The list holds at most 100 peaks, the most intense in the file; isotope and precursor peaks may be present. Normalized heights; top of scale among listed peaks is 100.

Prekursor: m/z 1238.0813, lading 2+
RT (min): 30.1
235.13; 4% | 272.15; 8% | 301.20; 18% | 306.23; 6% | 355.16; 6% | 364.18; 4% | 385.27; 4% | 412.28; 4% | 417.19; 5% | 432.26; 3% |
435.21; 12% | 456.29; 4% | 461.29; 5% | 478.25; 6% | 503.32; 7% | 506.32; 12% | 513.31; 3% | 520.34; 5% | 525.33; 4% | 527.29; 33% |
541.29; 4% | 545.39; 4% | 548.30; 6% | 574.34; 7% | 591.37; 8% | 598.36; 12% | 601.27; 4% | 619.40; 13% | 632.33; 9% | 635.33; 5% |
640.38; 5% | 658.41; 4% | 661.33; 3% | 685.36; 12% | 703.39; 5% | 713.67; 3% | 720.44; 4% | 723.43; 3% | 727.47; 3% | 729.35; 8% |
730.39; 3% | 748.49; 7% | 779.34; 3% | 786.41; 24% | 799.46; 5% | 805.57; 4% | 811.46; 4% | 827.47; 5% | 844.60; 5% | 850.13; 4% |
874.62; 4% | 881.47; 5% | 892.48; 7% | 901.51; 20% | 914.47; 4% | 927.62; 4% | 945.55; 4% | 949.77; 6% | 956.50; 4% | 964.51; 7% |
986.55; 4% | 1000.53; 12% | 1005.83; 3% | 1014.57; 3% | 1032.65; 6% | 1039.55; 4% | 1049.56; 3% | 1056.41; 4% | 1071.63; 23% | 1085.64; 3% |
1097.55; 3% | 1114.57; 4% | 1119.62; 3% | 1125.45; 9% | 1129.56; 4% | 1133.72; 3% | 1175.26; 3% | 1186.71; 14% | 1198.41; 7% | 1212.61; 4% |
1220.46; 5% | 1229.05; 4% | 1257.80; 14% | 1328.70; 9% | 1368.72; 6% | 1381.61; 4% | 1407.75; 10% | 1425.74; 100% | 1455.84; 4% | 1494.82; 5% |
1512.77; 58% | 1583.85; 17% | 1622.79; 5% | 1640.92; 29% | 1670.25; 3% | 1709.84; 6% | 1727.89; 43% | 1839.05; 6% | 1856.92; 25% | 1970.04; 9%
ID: AYAEALESGASPAADAVDTSAPEPK(cam)
Confidence: 25%
Close rivals: AYAEALESGASPAADAVDTSAPE(cam)PK [20%]
Precursor neutral mass: 2474.148 Da
Fragment ions (best match):
- b2, 235.13
- y2, 301.20
- b3, 306.23
- y3-H2O, 412.28
- b4-H2O, 417.19
- b4, 435.21
- a5, 478.25
- b5, 506.32
- y4, 527.29
- a6, 591.37
- y5, 598.36
- b6-H2O, 601.27
- b6, 619.40
- y6, 685.36
- a7, 720.44
- b7, 748.49
- y7, 786.41
- b9, 892.48
- y8, 901.51
- b10-H2O, 945.55
- y9, 1000.53
- b11-H2O, 1032.65
- y10, 1071.63
- y22++, 1085.64
- a12, 1119.62
- b12-H2O, 1129.56
- y11, 1186.71
- y12, 1257.80
- y13, 1328.70
- y14-H2O, 1407.75
- y14, 1425.74
- y15-H2O, 1494.82
- y15, 1512.77
- y16, 1583.85
- y17-H2O, 1622.79
- y17, 1640.92
- y18-H2O, 1709.84
- y18, 1727.89
- y19, 1856.92
- y20, 1970.04

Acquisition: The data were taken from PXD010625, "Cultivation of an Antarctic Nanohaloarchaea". Sample details: run type: fraction series; organism: Candidatus Nanohaloarchaeum antarcticus with Halorubrum lacusprofundi (enrichment co-culture); material: cells (whole cell protein extract); extract: SDS-PAGE gel slice, in-gel trypsin digest; fraction: gel slice 95-175 kDa. Proteolytic enzyme: trypsin. Data acquired on Orbitrap Fusion Lumos. MS2 resolution: low (0.5 m/z tolerance).